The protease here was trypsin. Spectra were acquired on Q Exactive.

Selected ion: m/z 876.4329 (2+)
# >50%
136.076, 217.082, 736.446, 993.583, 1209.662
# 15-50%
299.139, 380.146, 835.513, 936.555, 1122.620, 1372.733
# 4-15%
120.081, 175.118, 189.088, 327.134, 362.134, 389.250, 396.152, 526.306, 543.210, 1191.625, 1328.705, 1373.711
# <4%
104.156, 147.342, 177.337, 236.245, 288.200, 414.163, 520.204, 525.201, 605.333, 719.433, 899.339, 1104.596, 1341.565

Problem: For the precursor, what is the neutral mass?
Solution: The neutral mass is 1750.851 Da, from (m/z − 1.00728) × 2.

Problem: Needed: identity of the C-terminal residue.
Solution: R, that is, arginine.

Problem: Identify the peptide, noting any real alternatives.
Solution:
1) SEYYSEGTVPLHTLR	near certain

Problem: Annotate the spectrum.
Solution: 175.118 is y1 | 288.200 is y2 | 389.250 is y3 | 526.306 is y4 | 736.446 is y6 | 835.513 is y7 | 936.555 is y8 | 993.583 is y9 | 1122.620 is y10 | 1209.662 is y11 | 605.333 is y11²⁺ | 1372.733 is y12 | 217.082 is b2 | 380.146 is b3 | 543.210 is b4 | 719.433 is y6-NH3 | 1104.596 is y10-H2O | 1191.625 is y11-H2O | 362.134 is b3-H2O | 525.201 is b4-H2O | 899.339 is b8-H2O | 189.088 is a2 | 299.139 is int YY-CO | 327.134 is int YY | 396.152 is int YYS-H2O | 414.163 is int YYS | 136.076 is immonium Y